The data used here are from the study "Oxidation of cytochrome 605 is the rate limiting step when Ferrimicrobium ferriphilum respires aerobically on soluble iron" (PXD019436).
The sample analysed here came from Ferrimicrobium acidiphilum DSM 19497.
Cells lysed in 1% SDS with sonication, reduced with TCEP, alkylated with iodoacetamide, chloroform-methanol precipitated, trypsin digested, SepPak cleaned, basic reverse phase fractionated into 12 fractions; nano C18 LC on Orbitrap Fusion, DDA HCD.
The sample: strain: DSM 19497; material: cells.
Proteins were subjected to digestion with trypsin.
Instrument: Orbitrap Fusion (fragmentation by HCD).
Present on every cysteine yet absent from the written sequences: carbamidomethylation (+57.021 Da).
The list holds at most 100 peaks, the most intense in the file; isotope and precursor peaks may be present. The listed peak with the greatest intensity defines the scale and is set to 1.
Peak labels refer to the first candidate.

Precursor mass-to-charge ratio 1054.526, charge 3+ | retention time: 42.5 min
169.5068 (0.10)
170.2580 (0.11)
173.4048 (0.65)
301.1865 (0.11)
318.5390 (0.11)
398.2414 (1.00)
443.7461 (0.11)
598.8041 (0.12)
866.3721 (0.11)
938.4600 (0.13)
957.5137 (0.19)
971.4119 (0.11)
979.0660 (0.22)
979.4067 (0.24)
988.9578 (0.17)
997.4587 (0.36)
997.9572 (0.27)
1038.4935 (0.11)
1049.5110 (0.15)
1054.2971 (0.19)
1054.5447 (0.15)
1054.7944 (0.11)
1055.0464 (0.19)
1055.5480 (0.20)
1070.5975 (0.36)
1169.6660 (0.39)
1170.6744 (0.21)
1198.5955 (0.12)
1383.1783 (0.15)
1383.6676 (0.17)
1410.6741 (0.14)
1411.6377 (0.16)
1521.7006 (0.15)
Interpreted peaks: y3 at 301.19 | y4 at 398.24 | y9 at 957.51 | y10 at 1070.60 | y11 at 1169.67 | y11 13C at 1170.67
Sequences that fit:
1. FYSGQPANGNGGEQLSATNVVIQFVNAPPGK, low, 60%